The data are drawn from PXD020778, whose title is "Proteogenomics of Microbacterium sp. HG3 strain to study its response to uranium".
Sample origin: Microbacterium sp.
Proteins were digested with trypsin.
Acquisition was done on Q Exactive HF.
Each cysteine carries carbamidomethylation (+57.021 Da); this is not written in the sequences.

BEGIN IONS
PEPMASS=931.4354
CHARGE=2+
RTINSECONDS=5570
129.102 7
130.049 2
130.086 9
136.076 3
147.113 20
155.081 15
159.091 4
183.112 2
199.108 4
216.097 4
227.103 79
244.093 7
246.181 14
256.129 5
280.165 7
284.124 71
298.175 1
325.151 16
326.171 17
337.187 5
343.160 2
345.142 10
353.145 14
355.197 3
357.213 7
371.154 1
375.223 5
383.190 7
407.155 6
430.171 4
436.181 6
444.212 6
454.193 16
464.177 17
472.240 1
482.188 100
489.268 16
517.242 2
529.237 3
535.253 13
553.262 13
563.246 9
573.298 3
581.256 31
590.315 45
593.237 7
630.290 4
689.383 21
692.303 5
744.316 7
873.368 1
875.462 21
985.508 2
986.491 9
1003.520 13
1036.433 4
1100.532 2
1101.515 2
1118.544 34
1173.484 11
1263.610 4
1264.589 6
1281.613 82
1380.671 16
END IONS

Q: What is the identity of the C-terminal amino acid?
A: K = lysine.

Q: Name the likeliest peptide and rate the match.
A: [Gln->pyro-Glu]-QSGPEVYDQWVTNEVK [firm]

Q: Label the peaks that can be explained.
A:
| m/z | ion |
|---|---|
| 482.188 | b5 |
| 1281.613 | y10 |
| 227.103 | int PE |
| 284.124 | int GPE |
| 590.315 | y5 |
| 1118.544 | y9 |
| 581.256 | b6 |
| 689.383 | y6 |
| 875.462 | y7 |
| 147.113 | y1 |
| 464.177 | b5-H2O |
| 326.171 | int PEV |
| 454.193 | a5 |
| 489.268 | y4 |
| 325.151 | a4 |
| 1380.671 | y11 |
| 155.081 | int GP |
| 246.181 | y2 |
| 353.145 | b4 |
| 553.262 | a6 |
| 1003.520 | y8 |
| 1173.484 | b10 |
| 345.142 | int TNE |
| 563.246 | b6-H2O |
| 986.491 | y8-NH3 |
| 130.086 | y1-NH3 |
| 129.102 | y1-H2O |
| 244.093 | int DQ |
| 357.213 | y3-H2O |
| 593.237 | int YDQW |
| 383.190 | int GPEV |
| 744.316 | b7 |
| 444.212 | int VTNE |
| 1264.589 | y10-NH3 |
| 407.155 | int YDQ |
| 375.223 | y3 |
| 1263.610 | y10-H2O |
| 430.171 | int DQW |
| 216.097 | int TN |
| 199.108 | int PE-CO |
| 159.091 | imm W |
| 529.237 | int DQWV |
| 136.076 | imm Y |
| 343.160 | int NEV |
| 985.508 | y8-H2O |
| 1100.532 | y9-H2O |
| 1101.515 | y9-NH3 |
| 472.240 | y4-NH3 |
| 371.154 | int SGPE |

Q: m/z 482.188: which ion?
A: m/z 482.188 is due to b5, that is, the first 5 residues (QSGPE), charge 1+.

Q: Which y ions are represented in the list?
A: y1, y2, y3, y4, y5, y6, y7, y8, y9, y10 and y11.

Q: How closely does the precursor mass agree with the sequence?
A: Calculation gives m/z 931.4338, hence an error of +1.7 ppm.